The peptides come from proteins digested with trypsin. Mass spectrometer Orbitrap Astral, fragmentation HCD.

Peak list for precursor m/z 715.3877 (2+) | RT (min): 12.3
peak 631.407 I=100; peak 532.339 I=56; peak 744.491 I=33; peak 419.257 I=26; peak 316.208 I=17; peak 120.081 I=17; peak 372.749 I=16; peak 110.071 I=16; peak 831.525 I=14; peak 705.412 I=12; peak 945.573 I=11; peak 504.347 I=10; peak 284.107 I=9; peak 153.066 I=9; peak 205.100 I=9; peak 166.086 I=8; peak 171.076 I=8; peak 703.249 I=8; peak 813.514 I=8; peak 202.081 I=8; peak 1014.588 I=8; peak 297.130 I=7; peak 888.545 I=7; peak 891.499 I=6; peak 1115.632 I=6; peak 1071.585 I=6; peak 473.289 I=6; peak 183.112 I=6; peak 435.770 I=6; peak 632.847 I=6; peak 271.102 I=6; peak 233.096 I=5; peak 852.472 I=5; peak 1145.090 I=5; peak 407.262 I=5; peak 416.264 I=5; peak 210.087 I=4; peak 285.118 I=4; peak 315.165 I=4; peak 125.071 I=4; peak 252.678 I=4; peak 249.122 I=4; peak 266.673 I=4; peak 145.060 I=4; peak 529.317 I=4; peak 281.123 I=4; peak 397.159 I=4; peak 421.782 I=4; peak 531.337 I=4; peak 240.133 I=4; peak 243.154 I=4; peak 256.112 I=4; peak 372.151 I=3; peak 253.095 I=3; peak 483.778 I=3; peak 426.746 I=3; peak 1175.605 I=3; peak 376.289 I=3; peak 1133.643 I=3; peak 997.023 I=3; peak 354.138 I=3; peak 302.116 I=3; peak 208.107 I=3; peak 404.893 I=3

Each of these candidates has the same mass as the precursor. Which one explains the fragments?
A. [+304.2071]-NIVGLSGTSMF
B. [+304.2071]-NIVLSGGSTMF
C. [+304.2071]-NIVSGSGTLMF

[+304.2071]-NIVLSGGSTMF, labeled B. The counts of b and y ions that match are 8 for A, 10 for B and 6 for C.

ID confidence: 99%
Peak annotations:
m/z 120.081: immonium F
m/z 145.060: int. SG
m/z 166.086: y1
m/z 202.081: int. SGG
m/z 205.100: int. TM-CO
m/z 233.096: int. TM
m/z 297.130: y2
m/z 315.165: int. LSGG
m/z 419.257: b1
m/z 504.347: a2
m/z 532.339: b2
m/z 631.407: b3
m/z 744.491: b4
m/z 813.514: b5-H2O
m/z 831.525: b5
m/z 888.545: b6
m/z 945.573: b7
m/z 1014.588: b8-H2O
m/z 1115.632: b9-H2O
m/z 1133.643: b9